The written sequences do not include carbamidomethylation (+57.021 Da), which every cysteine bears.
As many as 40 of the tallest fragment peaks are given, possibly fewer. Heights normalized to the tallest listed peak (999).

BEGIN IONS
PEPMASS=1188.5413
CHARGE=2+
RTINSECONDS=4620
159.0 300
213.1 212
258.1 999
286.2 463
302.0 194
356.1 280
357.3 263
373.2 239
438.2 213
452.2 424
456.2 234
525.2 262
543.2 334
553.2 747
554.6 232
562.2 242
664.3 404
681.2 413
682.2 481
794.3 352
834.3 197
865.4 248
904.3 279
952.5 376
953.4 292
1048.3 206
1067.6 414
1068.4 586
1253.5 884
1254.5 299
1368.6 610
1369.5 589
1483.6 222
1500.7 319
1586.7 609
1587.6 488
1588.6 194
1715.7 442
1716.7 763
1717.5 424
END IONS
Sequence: WVSTSVESMDWDSAIQTGFTK at M+1, probability 0.55
Neutral mass: 2375.068 Da (M+1 peak)
Peak assignments:
a(2): 258.1
b(2): 286.2
b(3): 373.2
y(4): 452.2
b(4)-H2O: 456.2
y(10)-H2O(2+): 525.2
b(5)-H2O: 543.2
y(5): 553.2
y(6)-NH3: 664.3
y(6): 681.2
y(7): 794.3
y(8): 865.4
y(9): 952.5
y(9) iso1: 953.4
y(10): 1067.6
y(11): 1253.5
y(11) iso1: 1254.5
y(12): 1368.6
y(12) iso1: 1369.5
y(14): 1586.7
y(14) iso1: 1587.6
y(15): 1715.7

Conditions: The sample material stems from Homo sapiens. Sample conditions: material: skeletal muscle biopsy; clinical group: healthy (no neuromuscular disorder); extract: whole tissue protein lysate, tryptic digest. The protein sample was treated with trypsin for digestion. MS instrument: Orbitrap Fusion Lumos | fragmentation: HCD. The fragment scans are low resolution (about ±0.5 m/z).